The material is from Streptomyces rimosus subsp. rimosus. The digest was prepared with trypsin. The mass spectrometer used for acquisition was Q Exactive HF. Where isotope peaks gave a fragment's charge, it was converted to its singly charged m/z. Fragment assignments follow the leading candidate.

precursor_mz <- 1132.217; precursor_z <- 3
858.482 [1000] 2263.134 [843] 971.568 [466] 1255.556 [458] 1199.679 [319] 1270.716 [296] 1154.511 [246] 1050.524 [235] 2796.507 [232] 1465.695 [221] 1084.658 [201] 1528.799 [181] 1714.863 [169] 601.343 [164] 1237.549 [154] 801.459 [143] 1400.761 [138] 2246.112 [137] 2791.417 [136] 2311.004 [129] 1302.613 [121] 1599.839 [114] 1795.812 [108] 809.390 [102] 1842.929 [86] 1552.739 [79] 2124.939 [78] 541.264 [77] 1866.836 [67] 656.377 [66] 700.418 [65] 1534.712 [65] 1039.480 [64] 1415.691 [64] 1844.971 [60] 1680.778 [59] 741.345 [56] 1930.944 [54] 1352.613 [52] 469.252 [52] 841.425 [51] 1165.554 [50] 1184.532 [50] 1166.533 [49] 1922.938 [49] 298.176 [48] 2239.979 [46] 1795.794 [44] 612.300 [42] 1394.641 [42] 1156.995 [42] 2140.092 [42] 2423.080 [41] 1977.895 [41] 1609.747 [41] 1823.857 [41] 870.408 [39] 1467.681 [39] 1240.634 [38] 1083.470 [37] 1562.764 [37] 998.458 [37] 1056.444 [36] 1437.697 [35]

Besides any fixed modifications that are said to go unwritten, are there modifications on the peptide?
No reportable modification.

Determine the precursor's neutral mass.
In daltons, 3393.629, from (m/z − 1.00728) × 3.

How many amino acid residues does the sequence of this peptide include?
Peptide length = 33 residues.

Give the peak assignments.
y5: 601.343
y6 +V: 700.418
y7 +T: 801.459
y8 +G: 858.482
y9 +L: 971.568
y10 +L: 1084.658
y11 +D: 1199.679
y12 +A: 1270.716
y14 +EE: 1528.799
y15 +A: 1599.839
y16 +D: 1714.863
y18 +GA: 1842.929
y21 +PLS: 2140.092
b5: 469.252
b8 +PQD: 809.390
b10 +TE: 1039.480
b11 +D: 1154.511
b12 +T: 1255.556
b13 +P: 1352.613
b14 +L: 1465.695
b15 +S: 1552.739
b16 +G: 1609.747
b17 +A: 1680.778
b18 +D: 1795.812
b19 +A: 1866.836
b20^2 +E: 998.458
b21 +E: 2124.939
b23 +AD: 2311.004
b12-H2O: 1237.549
b15-H2O: 1534.712
b20-H2O: 1977.895
a14: 1437.697
internal PLS: 298.176
internal PLSGAD: 541.264

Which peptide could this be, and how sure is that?
APGSRPQDTEDTPLSGADAEEADLLGTVNQALR (0.99)

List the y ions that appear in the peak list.
y5, y6, y7, y8, y9, y10, y11, y12, y14, y15, y16, y18 and y21.

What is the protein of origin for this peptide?
ATP-grasp domain-containing protein (SRIMR7_39975, A0ABY3ZES8), residues 8 to 40.

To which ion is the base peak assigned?
Peak at m/z 858.482, assigned y8: the last 8 residues (GTVNQALR), charge 1+.